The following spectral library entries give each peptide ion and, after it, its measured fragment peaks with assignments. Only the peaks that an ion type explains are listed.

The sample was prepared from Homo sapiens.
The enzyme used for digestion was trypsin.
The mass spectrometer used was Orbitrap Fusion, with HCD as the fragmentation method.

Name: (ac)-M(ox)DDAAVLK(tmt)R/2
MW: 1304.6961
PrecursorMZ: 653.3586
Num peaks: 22
175.119 6 y1
190.053 3 b1
230.170 8 cleaved tag
356.109 2 b3-CH4SO
420.107 1 b3
427.146 3 b4-CH4SO
443.805 15 y6++
491.144 1 b4
498.183 2 b5-CH4SO
501.319 11 y7++
515.350 2 y2-NH3
558.833 2 y8++
621.357 100 precursor-CH4SO++
628.435 4 y3-NH3
644.841 2 precursor-NH3++
645.462 1 y3
727.503 2 y4-NH3
744.534 1 y4
798.541 2 y5-NH3
815.568 2 y5
1067.590 1 b8-CH4SO
1116.657 1 y8
Reliability: high, 99%

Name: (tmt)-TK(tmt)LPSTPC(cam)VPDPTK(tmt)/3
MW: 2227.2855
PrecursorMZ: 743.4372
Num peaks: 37
185.092 4 internal PS
213.087 7 internal PD
230.170 12 cleaved tag
258.090 9 internal PC(cam)
287.691 13 y3++
345.206 2 y4++
357.159 5 internal PC(cam)V
376.275 11 y1
393.731 7 y5++
401.283 7 b3++
477.324 5 y2
493.326 8 b5++
534.847 4 b6-H2O++
543.850 26 b6++
556.365 3 y3-H2O
569.236 2 internal PC(cam)VPD
571.809 3 y8++
574.376 100 y3
672.392 58 b8++
688.476 5 b2
689.404 9 y4
721.926 28 b9++
768.449 2 y5-H2O
773.565 2 a3
786.456 77 y5
801.560 12 b3
827.965 12 b11++
885.523 5 y6
985.644 4 b5
1058.698 5 a6
1068.678 3 b6-H2O
1086.691 16 b6
1142.606 9 y8
1343.779 6 b8
1414.847 5 a9
1427.737 3 y11
1442.845 8 b9
Reliability: high, 99%